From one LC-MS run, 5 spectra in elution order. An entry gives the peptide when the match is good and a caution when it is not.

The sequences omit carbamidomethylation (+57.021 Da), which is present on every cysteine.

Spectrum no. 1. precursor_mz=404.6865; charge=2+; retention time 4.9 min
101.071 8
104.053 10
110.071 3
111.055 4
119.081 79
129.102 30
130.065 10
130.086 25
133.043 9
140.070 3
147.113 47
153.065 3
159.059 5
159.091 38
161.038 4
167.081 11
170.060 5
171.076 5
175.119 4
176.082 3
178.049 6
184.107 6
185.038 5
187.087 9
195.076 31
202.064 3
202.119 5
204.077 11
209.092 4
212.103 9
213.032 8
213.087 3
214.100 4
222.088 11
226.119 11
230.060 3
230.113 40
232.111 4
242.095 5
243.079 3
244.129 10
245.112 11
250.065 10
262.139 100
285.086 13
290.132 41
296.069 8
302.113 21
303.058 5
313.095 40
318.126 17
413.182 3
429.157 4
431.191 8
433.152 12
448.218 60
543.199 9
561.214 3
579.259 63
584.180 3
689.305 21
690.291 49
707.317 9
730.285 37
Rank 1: no reliable match

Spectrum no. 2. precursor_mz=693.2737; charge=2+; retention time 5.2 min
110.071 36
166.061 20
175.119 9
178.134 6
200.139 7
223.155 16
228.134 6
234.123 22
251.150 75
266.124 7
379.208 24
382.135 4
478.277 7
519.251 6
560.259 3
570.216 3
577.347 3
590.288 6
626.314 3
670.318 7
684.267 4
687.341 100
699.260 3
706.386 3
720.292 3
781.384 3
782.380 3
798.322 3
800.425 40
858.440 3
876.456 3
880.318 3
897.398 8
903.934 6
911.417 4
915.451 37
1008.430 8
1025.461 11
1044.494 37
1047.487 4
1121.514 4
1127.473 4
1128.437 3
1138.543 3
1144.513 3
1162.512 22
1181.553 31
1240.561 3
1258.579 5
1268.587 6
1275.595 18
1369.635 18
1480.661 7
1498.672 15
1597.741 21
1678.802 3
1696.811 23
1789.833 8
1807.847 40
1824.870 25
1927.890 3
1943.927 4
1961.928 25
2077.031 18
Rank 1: QETFCCPQCR (prob. 0.60)
Annotated peaks: [(175.119, "y1"), (560.259, "y4"), (684.267, "p-H2O++"), (720.292, "y5"), (880.318, "y6"), (1128.437, "y8")]

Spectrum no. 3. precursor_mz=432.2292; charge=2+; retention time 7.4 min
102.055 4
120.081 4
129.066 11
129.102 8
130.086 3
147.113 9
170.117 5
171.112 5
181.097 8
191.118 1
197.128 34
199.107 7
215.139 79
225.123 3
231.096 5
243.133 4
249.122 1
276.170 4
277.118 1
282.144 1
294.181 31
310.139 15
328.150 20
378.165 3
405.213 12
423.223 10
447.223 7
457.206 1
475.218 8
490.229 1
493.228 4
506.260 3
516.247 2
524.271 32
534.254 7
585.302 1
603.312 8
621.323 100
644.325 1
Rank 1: none found

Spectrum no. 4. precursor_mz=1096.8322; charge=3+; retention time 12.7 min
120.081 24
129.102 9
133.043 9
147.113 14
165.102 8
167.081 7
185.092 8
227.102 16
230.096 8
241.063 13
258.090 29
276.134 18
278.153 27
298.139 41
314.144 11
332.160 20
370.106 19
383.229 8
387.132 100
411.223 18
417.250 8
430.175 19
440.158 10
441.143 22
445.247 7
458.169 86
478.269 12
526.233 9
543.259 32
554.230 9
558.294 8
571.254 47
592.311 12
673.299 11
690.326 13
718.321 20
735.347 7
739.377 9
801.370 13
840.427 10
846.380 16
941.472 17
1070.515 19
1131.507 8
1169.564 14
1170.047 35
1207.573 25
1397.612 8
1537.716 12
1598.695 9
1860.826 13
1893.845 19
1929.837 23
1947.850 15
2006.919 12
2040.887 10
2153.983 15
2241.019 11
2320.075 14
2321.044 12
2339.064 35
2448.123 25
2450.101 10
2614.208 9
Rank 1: unidentified

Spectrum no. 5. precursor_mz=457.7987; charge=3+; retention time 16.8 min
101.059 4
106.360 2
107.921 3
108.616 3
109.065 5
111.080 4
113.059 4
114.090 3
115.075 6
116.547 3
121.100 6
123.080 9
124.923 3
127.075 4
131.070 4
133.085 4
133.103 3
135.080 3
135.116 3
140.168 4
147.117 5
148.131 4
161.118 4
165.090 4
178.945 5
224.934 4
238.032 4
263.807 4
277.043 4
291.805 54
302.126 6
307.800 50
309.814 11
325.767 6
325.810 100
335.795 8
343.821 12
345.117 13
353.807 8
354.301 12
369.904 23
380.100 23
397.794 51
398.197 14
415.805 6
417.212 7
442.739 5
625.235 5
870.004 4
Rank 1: no reliable match

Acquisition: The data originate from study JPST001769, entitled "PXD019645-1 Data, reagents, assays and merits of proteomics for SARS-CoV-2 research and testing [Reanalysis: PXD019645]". The data also served to build spectral libraries for DIA and PRM assays of SARS-CoV-2 proteins. Protein digestion was performed with trypsin. Mass spectrometer used: Orbitrap Fusion Lumos.